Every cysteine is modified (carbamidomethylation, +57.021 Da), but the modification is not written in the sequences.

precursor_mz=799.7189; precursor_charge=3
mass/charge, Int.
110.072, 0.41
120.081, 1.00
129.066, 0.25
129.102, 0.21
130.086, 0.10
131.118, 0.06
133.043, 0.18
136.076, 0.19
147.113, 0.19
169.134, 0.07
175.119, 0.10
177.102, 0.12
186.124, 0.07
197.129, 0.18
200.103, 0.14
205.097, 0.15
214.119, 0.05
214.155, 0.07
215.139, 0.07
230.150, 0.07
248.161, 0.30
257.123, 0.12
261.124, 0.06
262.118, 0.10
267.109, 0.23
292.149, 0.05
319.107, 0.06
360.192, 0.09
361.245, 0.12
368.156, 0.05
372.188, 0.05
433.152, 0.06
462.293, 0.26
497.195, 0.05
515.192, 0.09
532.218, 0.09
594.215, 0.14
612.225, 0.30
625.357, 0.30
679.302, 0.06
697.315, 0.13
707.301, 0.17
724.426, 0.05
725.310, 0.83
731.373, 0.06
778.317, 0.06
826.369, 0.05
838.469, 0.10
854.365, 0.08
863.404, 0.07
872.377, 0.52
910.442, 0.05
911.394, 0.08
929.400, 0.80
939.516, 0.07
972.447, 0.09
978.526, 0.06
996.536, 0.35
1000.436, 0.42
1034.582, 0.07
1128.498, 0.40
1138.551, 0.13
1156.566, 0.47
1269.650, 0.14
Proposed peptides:
1. HETEDLFGAQICGTNVYTITK: 0.99
Modified residues: only the fixed ones; Calculated mass: 2396.1318 Da; Error: +1.3 ppm; Cleavages seen: 19 of 20; Measured neutral mass: 2396.135 Da; Order not fixed by the main ion series: H1-E2
Fragment matches: {"147.113": "y1", "248.161": "y2", "361.245": "y3", "462.293": "y4", "625.357": "y5", "724.426": "y6", "838.469": "y7", "939.516": "y8", "996.536": "y9", "1156.566": "y10", "1269.650": "y11", "267.109": "b2", "368.156": "b3", "497.195": "b4", "612.225": "b5", "725.310": "b6", "872.377": "b7", "929.400": "b8", "1000.436": "b9", "1128.498": "b10", "129.102": "y1-H2O", "130.086": "y1-NH3", "230.150": "y2-H2O", "978.526": "y9-H2O", "1138.551": "y10-H2O", "594.215": "b5-H2O", "707.301": "b6-H2O", "854.365": "b7-H2O", "911.394": "b8-H2O", "697.315": "a6", "972.447": "a9", "129.066": "GA internal", "177.102": "FG-CO internal", "186.124": "NV-CO internal", "197.129": "TI-H2O internal", "200.103": "AQ internal", "205.097": "FG internal", "214.119": "NV internal", "215.139": "TI internal", "257.123": "GAQ internal", "319.107": "CGT internal", "372.188": "GTNV internal", "433.152": "CGTN internal", "110.072": "imm H", "120.081": "imm F", "133.043": "imm C(cam)", "136.076": "imm Y"}

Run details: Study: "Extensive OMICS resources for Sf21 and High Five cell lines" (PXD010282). Species listed for the study: Spodoptera frugiperda and Trichoplusia ni. Experimental condition: strain: Sf21; material: cells; extract: tryptic peptides, high pH reversed-phase prefractionated; method: MaxQuant Andromeda peak list, HCD FTMS. Protease used: trypsin. Where isotope peaks gave a fragment's charge, it was converted to its singly charged m/z.